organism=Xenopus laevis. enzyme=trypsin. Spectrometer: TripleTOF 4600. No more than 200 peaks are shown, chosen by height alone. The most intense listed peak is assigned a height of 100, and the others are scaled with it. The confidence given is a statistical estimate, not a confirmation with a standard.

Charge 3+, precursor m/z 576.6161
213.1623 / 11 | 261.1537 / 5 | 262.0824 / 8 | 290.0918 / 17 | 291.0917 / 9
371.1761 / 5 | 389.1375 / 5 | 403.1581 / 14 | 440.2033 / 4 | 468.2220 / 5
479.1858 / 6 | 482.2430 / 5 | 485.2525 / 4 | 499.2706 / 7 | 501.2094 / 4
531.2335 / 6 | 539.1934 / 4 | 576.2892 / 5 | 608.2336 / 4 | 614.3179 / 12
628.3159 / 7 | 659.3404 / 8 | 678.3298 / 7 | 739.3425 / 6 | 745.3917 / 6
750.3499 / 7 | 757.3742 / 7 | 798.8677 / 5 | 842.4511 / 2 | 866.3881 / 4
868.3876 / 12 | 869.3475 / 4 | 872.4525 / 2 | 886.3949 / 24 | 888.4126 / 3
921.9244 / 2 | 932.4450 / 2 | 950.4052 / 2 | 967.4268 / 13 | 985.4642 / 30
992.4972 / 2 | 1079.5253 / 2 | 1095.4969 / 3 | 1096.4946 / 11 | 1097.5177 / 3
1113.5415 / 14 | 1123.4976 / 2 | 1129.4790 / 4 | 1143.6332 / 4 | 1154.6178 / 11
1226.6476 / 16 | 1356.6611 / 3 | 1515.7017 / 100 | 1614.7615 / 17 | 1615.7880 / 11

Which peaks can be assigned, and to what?
1515.70 = y12, 985.46 = y8, 886.39 = y7, 1614.76 = y13, 1113.54 = y9, 868.39 = y7-H2O, 213.16 = b2, 1096.49 = y9-NH3, 678.33 = y11++, 628.32 = y5, 499.27 = y4, 739.34 = y6-H2O, 261.15 = y2, 482.24 = y4-NH3, 798.87 = y13-H2O++, 1095.50 = y9-H2O, 842.45 = b7

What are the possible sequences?
IVC[Carbamidomethyl]ELQVEEEHTNK, probability 99%

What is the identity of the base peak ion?
Ion y12 is the peak at m/z 1515.7017: the last 12 residues (CELQVEEEHTNK), charge 1+.

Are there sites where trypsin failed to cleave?
Zero missed sites.